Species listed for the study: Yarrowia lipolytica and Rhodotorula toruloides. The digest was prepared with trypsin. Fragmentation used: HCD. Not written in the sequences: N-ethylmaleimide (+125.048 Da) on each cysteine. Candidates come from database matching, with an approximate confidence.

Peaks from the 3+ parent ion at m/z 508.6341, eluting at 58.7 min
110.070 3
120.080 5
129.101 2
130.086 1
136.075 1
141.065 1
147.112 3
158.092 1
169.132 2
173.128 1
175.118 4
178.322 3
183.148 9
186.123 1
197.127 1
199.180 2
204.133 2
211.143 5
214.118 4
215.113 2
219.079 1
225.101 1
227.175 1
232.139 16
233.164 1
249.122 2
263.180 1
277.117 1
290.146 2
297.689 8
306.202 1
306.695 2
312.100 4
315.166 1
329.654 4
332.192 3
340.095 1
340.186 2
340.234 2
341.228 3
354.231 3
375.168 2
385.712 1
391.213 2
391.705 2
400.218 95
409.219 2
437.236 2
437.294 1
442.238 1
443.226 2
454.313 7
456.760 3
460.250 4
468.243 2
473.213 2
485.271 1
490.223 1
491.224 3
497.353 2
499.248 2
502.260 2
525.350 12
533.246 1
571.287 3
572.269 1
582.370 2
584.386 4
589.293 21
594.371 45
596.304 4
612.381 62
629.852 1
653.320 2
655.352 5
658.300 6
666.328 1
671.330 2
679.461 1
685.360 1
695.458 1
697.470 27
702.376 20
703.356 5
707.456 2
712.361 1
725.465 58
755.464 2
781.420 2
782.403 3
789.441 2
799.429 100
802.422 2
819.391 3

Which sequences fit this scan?
RALLASLPLEQQGK (prob. 99%)

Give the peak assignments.
129.101  y1-H2O
130.086  y1-NH3
147.112  y1
183.148  LP-CO internal
186.123  y2-H2O
199.180  LL-CO internal
204.133  y2
211.143  LP internal
227.175  LL internal
263.180  b5²⁺
297.689  b6-H2O²⁺
306.695  b6²⁺
315.166  y3-NH3
332.192  y3
340.186  PLE internal
341.228  b3
354.231  b7-H2O²⁺
391.213  y7-H2O²⁺
391.705  y7-NH3²⁺
400.218  y7²⁺
442.238  y4-H2O
443.226  y4-NH3
454.313  b4
456.760  y8²⁺
460.250  y4
468.243  PLEQ internal
497.353  a5
499.248  LEQQ internal
525.350  b5
571.287  y5-H2O
572.269  y5-NH3
584.386  a6
589.293  y5
594.371  b6-H2O
596.304  PLEQQ internal
612.381  b6
653.320  PLEQQG internal
697.470  a7
702.376  y6
707.456  b7-H2O
725.465  b7
781.420  y7-H2O
782.403  y7-NH3
799.429  y7

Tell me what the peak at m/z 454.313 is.
The m/z 454.313 peak is b4, meaning the first 4 residues (RALL), charge 1+.

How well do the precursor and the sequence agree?
Calc. m/z 508.6350, error -1.7 ppm.